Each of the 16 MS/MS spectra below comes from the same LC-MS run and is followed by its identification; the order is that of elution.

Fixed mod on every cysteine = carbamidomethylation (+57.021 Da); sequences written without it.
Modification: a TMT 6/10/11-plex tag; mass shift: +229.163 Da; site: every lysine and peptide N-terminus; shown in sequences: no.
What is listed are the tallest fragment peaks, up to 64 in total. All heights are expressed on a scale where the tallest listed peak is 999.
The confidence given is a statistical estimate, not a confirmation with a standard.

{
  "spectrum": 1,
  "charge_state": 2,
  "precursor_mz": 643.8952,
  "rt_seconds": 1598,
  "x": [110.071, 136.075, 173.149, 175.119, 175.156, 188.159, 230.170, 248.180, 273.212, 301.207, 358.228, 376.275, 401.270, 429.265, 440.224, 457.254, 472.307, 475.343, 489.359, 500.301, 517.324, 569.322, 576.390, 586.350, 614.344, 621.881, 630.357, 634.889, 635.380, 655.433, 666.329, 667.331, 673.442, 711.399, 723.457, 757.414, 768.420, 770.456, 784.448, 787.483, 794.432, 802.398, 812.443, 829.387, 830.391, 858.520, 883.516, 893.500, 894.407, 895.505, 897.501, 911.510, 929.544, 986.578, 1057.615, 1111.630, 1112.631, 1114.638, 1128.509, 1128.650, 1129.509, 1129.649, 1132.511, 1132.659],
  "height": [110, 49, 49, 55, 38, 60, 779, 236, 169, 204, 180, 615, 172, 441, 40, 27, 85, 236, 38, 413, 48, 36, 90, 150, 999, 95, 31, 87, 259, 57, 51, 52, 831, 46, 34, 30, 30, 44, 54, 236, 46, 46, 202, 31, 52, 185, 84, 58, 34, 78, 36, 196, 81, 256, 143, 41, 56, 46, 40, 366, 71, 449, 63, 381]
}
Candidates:
* AGAANPTVK (0.99)
Mods: only the fixed ones; Source protein: Dipeptidyl peptidase 4 (DPP4, Q9N2I7); Position in protein: 258-266; Measured neutral mass: 1285.776 Da
Explained peaks:
230.170	intact tag
273.212	a_1
301.207	b_1
358.228	b_2
376.275	y_1
401.270	a_3
429.265	b_3
472.307	a_4
475.343	y_2
500.301	b_4
576.390	y_3
586.350	a_5
614.344	b_5
634.889	prec-H2O^2+
635.380	prec-NH3^2+
655.433	y_4-H2O
673.442	y_4
711.399	b_6
770.456	y_5-NH3
784.448	a_7
787.483	y_5
794.432	b_7-H2O
812.443	b_7
858.520	y_6
883.516	a_8
893.500	b_8-H2O
911.510	b_8
986.578	y_8

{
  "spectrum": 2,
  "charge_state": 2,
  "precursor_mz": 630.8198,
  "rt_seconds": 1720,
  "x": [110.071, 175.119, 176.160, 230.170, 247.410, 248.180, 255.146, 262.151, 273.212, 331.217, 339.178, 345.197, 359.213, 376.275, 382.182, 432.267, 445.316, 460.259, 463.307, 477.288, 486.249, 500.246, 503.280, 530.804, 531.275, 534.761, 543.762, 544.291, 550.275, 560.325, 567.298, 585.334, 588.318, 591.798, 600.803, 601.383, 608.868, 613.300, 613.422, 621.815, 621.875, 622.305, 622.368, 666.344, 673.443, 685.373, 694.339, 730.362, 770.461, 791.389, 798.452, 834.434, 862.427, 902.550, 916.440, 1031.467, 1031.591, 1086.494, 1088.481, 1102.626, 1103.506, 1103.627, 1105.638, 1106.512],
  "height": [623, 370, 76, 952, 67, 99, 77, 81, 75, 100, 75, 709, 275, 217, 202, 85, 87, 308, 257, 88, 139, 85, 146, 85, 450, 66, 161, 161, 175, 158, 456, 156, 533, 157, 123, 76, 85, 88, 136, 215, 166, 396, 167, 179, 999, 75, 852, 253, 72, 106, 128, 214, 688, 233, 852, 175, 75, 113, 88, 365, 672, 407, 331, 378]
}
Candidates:
* DWYPAHSR (0.99)
Mods: only the fixed ones; Measured neutral mass: 1259.625 Da
Explained peaks:
110.071	imm H
175.119	y_1
230.170	intact tag
262.151	y_2
345.197	b_1
382.182	y_3-NH3
500.246	b_6^2+
503.280	a_2
531.275	b_2
534.761	b_7-H2O^2+
543.762	b_7^2+
550.275	y_5-NH3
567.298	y_5
621.815	prec-H2O^2+
622.305	prec-NH3^2+
666.344	a_3
694.339	b_3
730.362	y_6
791.389	b_4
834.434	a_5
862.427	b_5
916.440	y_7

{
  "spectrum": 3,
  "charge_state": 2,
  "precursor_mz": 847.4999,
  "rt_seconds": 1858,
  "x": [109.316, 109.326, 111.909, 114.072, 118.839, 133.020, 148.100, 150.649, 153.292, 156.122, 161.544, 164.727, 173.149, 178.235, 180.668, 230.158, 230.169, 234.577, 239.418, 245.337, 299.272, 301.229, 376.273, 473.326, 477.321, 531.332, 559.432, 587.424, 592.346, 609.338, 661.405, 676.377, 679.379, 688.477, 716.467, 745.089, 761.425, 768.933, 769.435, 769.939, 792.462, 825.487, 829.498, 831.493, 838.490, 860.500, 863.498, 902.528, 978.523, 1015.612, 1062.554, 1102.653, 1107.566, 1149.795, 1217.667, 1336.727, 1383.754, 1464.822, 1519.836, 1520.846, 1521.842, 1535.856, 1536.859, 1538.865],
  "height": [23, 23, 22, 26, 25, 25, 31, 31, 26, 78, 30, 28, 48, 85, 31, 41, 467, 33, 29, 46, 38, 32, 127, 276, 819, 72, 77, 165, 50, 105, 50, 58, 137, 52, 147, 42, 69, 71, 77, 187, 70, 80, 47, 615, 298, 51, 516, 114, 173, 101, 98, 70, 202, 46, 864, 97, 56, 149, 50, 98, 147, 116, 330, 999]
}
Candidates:
* KEDALSDTK (0.99)
Mods: only the fixed ones; Source protein: Clusterin (CLU, A0ABI7ZKA1); Position in protein: 91-99; Measured neutral mass: 1692.985 Da
Explained peaks:
230.169	intact tag
376.273	y_1
477.321	y_2
559.432	a_1
587.424	b_1
592.346	y_3
609.338	b_7^2+
679.379	y_4
688.477	a_2
716.467	b_2
792.462	y_5
831.493	b_3
838.490	prec-H2O^2+
863.498	y_6
902.528	b_4
978.523	y_7
1015.612	b_5
1102.653	b_6
1107.566	y_8
1217.667	b_7

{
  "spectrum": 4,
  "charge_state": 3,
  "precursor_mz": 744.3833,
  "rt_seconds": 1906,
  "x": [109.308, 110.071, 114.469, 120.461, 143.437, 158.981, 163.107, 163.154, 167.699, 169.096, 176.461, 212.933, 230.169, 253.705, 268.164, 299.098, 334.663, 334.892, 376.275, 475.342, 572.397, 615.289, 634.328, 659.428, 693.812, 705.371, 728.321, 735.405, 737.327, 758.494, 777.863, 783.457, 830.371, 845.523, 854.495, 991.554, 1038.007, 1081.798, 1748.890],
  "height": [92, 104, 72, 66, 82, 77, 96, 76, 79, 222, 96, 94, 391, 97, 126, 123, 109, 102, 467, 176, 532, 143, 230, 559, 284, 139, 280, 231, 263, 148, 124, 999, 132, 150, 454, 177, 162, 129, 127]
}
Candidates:
* RDYTGCSTSESVSPVK (0.90)
Mods: only the fixed ones; Source protein: Ig-like domain-containing protein (MPZL1, A0ABI7WGH7); Position in protein: 198-213; Measured neutral mass: 2230.128 Da
Explained peaks:
230.169	intact tag
376.275	y_1
475.342	y_2
572.397	y_3
659.428	y_4
693.812	b_10^2+
728.321	b_11-H2O^2+
737.327	b_11^2+
758.494	y_5
777.863	b_12-H2O^2+
830.371	b_13^2+
845.523	y_6

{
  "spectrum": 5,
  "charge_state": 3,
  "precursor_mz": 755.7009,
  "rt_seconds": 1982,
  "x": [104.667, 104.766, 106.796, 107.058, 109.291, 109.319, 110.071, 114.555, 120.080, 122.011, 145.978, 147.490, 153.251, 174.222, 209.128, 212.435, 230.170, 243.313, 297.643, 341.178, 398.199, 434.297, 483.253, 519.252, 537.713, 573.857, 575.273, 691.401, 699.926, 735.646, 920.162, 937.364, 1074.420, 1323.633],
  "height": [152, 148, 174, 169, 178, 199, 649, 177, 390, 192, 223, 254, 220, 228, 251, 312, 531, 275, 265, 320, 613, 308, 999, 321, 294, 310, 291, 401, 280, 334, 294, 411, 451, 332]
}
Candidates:
* QEGHNLGLLHGDMDQSER (0.90)
Mods: only the fixed ones; Source protein: RNA helicase (DDX42, A0ABI7X8T2); Position in protein: 520-537; Measured neutral mass: 2264.081 Da
Explained peaks:
110.071	imm H
230.170	intact tag
341.178	b_4^2+
398.199	b_5^2+
483.253	b_7^2+
519.252	y_4
537.713	y_9^2+
937.364	y_8
1074.420	y_9

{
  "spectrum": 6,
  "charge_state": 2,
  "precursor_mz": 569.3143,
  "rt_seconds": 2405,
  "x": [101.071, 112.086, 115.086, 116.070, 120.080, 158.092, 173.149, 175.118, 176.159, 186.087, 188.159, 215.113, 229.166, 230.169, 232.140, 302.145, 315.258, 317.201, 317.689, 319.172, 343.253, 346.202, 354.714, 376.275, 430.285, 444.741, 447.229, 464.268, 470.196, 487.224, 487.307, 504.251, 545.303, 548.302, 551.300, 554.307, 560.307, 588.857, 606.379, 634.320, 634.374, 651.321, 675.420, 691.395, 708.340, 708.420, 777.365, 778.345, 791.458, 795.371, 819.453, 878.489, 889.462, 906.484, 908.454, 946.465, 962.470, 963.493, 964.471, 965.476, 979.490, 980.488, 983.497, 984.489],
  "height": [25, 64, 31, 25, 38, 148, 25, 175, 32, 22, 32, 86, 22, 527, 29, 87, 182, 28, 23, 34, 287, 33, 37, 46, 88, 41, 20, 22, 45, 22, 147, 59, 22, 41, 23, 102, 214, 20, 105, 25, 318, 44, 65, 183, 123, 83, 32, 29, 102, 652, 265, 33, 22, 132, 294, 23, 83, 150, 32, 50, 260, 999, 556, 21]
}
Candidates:
* LSGFGQSGR (0.99)
Mods: only the fixed ones; Source protein: Alpha-methylacyl-CoA racemase (SLC45A2, A0ABI7Y157); Position in protein: 107-115; Measured neutral mass: 1136.614 Da
Explained peaks:
101.071	imm Q
112.086	imm R-NH3
120.080	imm F
158.092	y_1-NH3
175.118	y_1
186.087	internal GQ
215.113	y_2-NH3
230.169	intact tag
232.140	y_2
302.145	y_3-NH3
315.258	a_1
319.172	y_3
343.253	b_1
430.285	b_2
447.229	y_4
487.224	y_5-NH3
487.307	b_3
504.251	y_5
560.307	prec-H2O^2+
606.379	a_4
634.374	b_4
651.321	y_6
691.395	b_5
708.340	y_7
777.365	y_8-H2O
778.345	y_8-NH3
791.458	a_6
795.371	y_8
819.453	b_6
878.489	a_7
889.462	b_7-NH3
906.484	b_7

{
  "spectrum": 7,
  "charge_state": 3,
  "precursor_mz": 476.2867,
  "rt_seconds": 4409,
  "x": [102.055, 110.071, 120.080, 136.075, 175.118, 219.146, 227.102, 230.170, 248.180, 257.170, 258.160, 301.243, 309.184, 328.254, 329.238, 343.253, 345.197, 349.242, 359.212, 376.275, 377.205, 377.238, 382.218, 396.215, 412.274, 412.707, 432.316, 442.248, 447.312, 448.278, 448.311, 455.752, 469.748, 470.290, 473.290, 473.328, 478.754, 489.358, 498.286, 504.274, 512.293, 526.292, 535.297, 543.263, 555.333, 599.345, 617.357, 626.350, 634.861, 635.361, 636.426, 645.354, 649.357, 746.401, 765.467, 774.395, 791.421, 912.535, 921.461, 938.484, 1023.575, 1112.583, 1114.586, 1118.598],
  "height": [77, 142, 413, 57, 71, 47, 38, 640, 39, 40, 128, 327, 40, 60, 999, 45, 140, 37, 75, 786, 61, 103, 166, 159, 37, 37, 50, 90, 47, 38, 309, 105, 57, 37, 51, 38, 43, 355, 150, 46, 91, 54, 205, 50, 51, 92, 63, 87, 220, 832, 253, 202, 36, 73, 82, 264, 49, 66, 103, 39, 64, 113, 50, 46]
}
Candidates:
* ERFEFLK (0.99)
Mods: only the fixed ones; Source protein: Iron-responsive element-binding protein 1 (ACO1, A0ABI7X6T6); Position in protein: 152-158; Measured neutral mass: 1425.838 Da
Explained peaks:
102.055	imm E
120.080	imm F
230.170	intact tag
258.160	b_2^2+
359.212	b_1
376.275	y_1
396.215	b_4^2+
469.748	b_5^2+
489.358	y_2
498.286	b_2-NH3
526.292	b_6^2+
636.426	y_3
645.354	b_3-NH3
765.467	y_4
774.395	b_4-NH3
791.421	b_4
912.535	y_5
921.461	b_5-NH3
938.484	b_5

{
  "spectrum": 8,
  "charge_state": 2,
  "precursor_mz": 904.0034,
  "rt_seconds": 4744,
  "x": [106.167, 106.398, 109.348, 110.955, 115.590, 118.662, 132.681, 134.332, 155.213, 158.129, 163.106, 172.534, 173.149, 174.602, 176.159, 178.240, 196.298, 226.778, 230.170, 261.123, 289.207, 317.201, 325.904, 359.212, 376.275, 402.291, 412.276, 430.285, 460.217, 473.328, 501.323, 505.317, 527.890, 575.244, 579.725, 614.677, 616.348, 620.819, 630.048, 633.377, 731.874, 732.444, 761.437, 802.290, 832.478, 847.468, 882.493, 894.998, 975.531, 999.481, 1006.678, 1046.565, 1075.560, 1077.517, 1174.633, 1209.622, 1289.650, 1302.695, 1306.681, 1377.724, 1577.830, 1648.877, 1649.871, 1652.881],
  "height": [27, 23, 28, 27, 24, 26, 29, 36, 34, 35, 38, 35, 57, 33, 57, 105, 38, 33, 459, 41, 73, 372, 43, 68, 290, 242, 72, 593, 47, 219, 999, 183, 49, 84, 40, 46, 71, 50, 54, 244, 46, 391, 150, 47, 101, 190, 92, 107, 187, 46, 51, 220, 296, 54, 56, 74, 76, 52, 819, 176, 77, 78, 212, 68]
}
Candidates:
* SLAPYAQDVQEK (0.99)
Mods: only the fixed ones; Source protein: Apolipoprotein A-IV (APOA4, M3W955); Position in protein: 222-233; Measured neutral mass: 1805.992 Da
Explained peaks:
230.170	intact tag
261.123	internal PY
289.207	a_1
317.201	b_1
376.275	y_1
402.291	a_2
412.276	b_2-H2O
430.285	b_2
460.217	internal PYAQ
473.328	a_3
501.323	b_3
505.317	y_2
575.244	internal PYAQD
616.348	y_3-NH3
633.377	y_3
732.444	y_4
761.437	b_5
832.478	b_6
847.468	y_5
894.998	prec-H2O^2+
975.531	y_6
1046.565	y_7
1075.560	b_8
1174.633	b_9
1209.622	y_8
1289.650	y_9-NH3
1302.695	b_10
1306.681	y_9
1377.724	y_10

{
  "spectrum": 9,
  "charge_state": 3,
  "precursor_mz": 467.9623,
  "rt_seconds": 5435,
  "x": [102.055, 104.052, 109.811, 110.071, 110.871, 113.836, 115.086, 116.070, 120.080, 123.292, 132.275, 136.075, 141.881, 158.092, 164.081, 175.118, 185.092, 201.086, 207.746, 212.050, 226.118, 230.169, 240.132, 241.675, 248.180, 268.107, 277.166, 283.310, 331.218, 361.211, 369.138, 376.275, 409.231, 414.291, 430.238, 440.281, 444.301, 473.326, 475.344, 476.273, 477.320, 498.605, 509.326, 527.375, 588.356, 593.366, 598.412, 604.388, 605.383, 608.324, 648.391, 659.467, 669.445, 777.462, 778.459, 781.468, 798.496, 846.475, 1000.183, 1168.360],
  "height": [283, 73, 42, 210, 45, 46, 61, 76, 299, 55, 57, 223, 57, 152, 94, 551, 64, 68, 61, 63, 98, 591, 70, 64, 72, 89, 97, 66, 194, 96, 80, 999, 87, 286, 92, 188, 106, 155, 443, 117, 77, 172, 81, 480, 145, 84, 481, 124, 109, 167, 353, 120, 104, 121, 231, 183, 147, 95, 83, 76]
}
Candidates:
* ALLAAEEVK (0.99)
Mods: only the fixed ones; Source protein: SH3 domain-containing protein (MIA3, A0ABI7W3I9); Position in protein: 1563-1571; Measured neutral mass: 1400.865 Da
Explained peaks:
102.055	imm E
230.169	intact tag
376.275	y_1
414.291	b_2
475.344	y_2
527.375	b_3
598.412	b_4
604.388	y_3
669.445	b_5
798.496	b_6

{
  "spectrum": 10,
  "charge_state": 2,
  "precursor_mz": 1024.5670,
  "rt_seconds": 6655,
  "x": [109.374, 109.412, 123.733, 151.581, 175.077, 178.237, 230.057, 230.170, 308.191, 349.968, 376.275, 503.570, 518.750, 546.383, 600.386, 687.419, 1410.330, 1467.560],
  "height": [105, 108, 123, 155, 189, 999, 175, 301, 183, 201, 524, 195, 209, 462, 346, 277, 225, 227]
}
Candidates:
* SLGLSLSGGEQEDAVK (0.90)
Mods: only the fixed ones; Source protein: N-acetyl-D-glucosamine kinase (NAGK, A0ABI7XNZ7); Position in protein: 93-108; Measured neutral mass: 2047.119 Da
Explained peaks:
230.170	intact tag
376.275	y_1
546.383	y_3
600.386	b_4
687.419	b_5

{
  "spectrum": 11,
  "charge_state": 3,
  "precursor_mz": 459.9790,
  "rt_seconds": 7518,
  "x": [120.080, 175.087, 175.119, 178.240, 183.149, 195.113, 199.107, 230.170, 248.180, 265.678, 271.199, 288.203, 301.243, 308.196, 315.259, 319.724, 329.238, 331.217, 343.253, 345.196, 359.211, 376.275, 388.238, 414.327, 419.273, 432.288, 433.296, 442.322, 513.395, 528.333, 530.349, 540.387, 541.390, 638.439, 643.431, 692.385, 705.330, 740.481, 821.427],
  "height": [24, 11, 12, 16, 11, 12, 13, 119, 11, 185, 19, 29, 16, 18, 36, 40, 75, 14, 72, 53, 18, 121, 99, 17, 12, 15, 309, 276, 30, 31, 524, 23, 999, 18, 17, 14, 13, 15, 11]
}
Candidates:
* IVVPPLPGK (0.99)
Mods: only the fixed ones; Source protein: PX domain-containing protein (SNX12, A0ABI7WV40); Position in protein: 180-188; Measured neutral mass: 1376.915 Da
Explained peaks:
195.113	internal PP
230.170	intact tag
265.678	y_3^2+
308.196	internal PPL
315.259	a_1
343.253	b_1
376.275	y_1
414.327	a_2
419.273	y_6^2+
433.296	y_2
442.322	b_2
513.395	a_3
530.349	y_3
541.390	b_3
638.439	b_4
643.431	y_4
740.481	y_5

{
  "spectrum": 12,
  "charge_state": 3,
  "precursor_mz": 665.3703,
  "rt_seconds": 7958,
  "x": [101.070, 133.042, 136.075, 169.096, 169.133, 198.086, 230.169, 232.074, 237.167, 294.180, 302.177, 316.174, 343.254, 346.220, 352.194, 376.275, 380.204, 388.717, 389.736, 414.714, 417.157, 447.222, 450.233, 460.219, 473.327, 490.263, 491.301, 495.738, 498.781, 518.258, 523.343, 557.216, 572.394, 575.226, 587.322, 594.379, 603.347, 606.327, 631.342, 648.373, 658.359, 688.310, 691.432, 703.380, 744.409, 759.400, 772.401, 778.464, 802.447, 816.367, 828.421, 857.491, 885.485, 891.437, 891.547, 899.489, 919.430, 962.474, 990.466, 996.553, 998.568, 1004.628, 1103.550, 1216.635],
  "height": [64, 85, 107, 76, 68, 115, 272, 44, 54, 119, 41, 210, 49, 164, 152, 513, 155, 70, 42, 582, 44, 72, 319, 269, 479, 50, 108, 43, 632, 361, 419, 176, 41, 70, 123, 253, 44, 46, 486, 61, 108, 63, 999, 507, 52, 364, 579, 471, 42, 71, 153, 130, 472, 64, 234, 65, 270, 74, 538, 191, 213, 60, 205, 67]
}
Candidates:
* GCALQCAILSPAFK (0.99)
Mods: only the fixed ones; Measured neutral mass: 1993.089 Da
Explained peaks:
101.070	imm Q
133.042	imm C(cam)
169.096	internal PA
230.169	intact tag
232.074	internal CA
346.220	y_4^2+
376.275	y_1
389.736	y_5^2+
447.222	b_2
490.263	a_3
518.258	b_3
523.343	y_2
594.379	y_3
603.347	a_4
631.342	b_4
691.432	y_4
759.400	b_5
778.464	y_5
891.437	a_6
891.547	y_6
919.430	b_6
962.474	a_7
990.466	b_7
1004.628	y_7
1103.550	b_8
1216.635	b_9

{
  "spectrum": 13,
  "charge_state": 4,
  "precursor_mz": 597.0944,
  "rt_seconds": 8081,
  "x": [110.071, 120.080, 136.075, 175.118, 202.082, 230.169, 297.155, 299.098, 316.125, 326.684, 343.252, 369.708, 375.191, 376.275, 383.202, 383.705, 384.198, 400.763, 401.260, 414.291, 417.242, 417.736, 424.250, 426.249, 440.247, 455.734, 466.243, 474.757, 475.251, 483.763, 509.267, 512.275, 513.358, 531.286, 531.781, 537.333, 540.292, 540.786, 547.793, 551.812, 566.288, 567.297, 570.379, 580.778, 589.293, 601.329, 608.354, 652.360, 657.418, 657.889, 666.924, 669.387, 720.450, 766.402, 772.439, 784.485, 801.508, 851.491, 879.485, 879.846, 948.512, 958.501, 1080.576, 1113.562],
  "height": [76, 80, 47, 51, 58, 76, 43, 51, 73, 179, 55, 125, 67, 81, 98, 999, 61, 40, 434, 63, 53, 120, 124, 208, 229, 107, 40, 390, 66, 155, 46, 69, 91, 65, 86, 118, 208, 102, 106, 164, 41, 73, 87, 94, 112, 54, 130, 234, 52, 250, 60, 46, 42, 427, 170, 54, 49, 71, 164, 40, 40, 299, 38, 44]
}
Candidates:
* IAVGSDADIVIWDPKATR (0.99)
Mods: only the fixed ones; Source protein: Dihydropyrimidinase (DPYS, I4DDA6); Position in protein: 395-412; Measured neutral mass: 2384.348 Da
Explained peaks:
175.118	y_1
230.169	intact tag
343.252	b_1
401.260	y_5^2+
414.291	b_2
513.358	b_3
551.812	y_7^2+
570.379	b_4
608.354	y_8^2+
657.889	y_9^2+
772.439	b_6
784.485	y_5-NH3
801.508	y_5
958.501	b_8

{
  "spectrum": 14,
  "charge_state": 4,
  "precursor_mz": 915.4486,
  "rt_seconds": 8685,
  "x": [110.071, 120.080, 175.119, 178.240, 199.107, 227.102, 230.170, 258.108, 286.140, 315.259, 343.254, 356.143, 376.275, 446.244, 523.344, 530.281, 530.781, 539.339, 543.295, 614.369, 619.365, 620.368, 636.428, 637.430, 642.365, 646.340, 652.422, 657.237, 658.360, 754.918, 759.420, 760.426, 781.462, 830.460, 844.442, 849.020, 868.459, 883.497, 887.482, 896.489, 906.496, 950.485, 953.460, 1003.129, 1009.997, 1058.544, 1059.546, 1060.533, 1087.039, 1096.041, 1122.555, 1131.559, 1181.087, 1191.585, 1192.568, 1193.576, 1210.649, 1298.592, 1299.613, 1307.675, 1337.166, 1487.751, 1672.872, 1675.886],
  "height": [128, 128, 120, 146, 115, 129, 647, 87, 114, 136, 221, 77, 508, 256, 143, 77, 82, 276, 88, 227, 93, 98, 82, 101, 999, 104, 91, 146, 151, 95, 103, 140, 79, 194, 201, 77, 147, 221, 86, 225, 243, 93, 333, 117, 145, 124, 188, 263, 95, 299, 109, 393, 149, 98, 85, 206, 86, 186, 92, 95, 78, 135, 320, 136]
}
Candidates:
* TDPVPEEGEDVAATISATETLSEEEQQELRR (0.90)
Mods: only the fixed ones; Source protein: Tumor protein D52 (TPD52, A0ABI7W8N9); Position in protein: 143-173; Measured neutral mass: 3657.765 Da
Explained peaks:
175.119	y_1
230.170	intact tag
286.140	internal DVA
356.143	internal PEE
446.244	b_2
543.295	b_3
614.369	a_4
642.365	b_4
657.237	internal PEEGED
868.459	b_6
953.460	y_16^2+
1009.997	y_17^2+
1060.533	y_18^2+
1087.039	y_19-H2O^2+
1096.041	y_19^2+
1122.555	y_20-H2O^2+
1131.559	y_20^2+
1181.087	y_21^2+
1298.592	b_10

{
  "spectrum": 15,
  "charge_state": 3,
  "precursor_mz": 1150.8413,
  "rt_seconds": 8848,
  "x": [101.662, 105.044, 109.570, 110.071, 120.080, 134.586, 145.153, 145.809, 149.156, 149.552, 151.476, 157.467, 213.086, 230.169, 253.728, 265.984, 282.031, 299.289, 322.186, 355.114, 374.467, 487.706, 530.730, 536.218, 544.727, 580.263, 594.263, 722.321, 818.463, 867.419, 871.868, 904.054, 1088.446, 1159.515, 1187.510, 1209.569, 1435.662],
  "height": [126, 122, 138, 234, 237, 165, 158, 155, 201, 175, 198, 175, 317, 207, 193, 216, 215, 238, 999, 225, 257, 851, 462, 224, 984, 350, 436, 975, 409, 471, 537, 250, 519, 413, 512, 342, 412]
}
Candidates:
* DDFDHDNVPDIDDICPENIDISETDFR (0.90)
Mods: only the fixed ones; Source protein: Thrombospondin 1 (THBS1, A0ABI7YQD1); Position in protein: 932-958; Measured neutral mass: 3449.502 Da
Explained peaks:
110.071	imm H
120.080	imm F
213.086	internal PD
230.169	intact tag
322.186	y_2
487.706	b_6^2+
536.218	b_7-NH3^2+
544.727	b_7^2+
594.263	b_8^2+
722.321	b_4
867.419	y_7
871.868	b_13^2+
1088.446	b_7
1159.515	a_8
1187.510	b_8
1209.569	y_10
1435.662	y_12

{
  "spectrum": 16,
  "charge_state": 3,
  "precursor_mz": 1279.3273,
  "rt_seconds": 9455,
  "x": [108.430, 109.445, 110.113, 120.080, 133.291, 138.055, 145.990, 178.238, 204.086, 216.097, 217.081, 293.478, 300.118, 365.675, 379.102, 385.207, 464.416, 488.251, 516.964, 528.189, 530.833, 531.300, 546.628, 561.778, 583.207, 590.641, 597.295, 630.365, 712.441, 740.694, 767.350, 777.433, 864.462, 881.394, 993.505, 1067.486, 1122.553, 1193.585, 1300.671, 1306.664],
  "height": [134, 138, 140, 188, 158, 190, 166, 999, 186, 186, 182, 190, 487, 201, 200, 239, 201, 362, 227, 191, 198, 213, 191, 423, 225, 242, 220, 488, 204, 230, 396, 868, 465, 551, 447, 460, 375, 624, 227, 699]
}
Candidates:
* TEAVFSEEALIGVPSDIPLQSAATLSVNPCTAYR (0.90)
Mods: only the fixed ones; Source protein: Enoyl-[acyl-carrier-protein] reductase, mitochondrial (MECR, A0ABI8A2T1); Position in protein: 140-173; Measured neutral mass: 3834.960 Da
Explained peaks:
120.080	imm F
216.097	internal QS
217.081	internal SE
300.118	internal PSD
531.300	b_3
630.365	b_4
767.350	y_6
777.433	b_5
864.462	b_6
881.394	y_7
993.505	b_7
1067.486	y_9
1122.553	b_8
1193.585	b_9
1306.664	b_10

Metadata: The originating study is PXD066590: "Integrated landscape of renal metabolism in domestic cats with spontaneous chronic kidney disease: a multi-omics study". The specimen is from Felis catus. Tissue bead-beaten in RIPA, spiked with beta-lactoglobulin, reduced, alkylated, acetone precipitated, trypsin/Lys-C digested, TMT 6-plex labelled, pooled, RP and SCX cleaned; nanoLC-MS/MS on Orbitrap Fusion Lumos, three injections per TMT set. Sample details: material: kidney cortex. Peptides were generated by digestion with trypsin. Acquisition was done on Orbitrap Fusion Lumos.